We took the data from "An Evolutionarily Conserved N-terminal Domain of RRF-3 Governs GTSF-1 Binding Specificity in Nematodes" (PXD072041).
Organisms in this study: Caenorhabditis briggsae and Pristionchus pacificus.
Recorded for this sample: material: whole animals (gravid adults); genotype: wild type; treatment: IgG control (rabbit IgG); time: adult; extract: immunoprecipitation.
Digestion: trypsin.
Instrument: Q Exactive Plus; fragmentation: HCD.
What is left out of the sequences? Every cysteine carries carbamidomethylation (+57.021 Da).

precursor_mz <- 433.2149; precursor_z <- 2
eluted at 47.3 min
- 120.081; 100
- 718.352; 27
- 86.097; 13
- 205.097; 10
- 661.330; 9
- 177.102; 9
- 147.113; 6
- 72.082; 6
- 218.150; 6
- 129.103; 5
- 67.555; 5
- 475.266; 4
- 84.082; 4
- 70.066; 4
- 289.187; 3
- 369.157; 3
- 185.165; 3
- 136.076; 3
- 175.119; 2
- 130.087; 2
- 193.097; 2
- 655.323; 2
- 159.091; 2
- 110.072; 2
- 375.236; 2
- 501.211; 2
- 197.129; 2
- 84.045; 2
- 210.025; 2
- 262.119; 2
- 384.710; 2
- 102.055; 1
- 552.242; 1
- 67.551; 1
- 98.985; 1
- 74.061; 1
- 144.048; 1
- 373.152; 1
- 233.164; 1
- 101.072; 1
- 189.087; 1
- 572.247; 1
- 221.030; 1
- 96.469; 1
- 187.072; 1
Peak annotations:
- 84.045: immonium E-H2O
- 84.082: immonium K-NH3
- 102.055: immonium E
- 120.081: immonium F
- 129.103: y1-H2O
- 130.087: y1-NH3
- 147.113: y1
- 159.091: immonium W
- 177.102: a2
- 187.072: internal-GE
- 205.097: b2
- 218.150: y2
- 262.119: b3
- 289.187: y3
- 373.152: b4-H2O
- 475.266: y4
- 661.330: y6
- 718.352: y7
Candidate sequences:
- FGGEWAAK: almost certain, 99%
Modifications: none
Chemical formula: C41H56N10O11
Calculated mass: 864.4130 Da
Bond coverage: 7 of 7
Protein match: Protein phosphatase PP2A regulatory subunit A (WBGene00107004, A0A2A6B4H6)
Position in protein: 477-484
Species: Pristionchus pacificus
Stretches of unproven order: none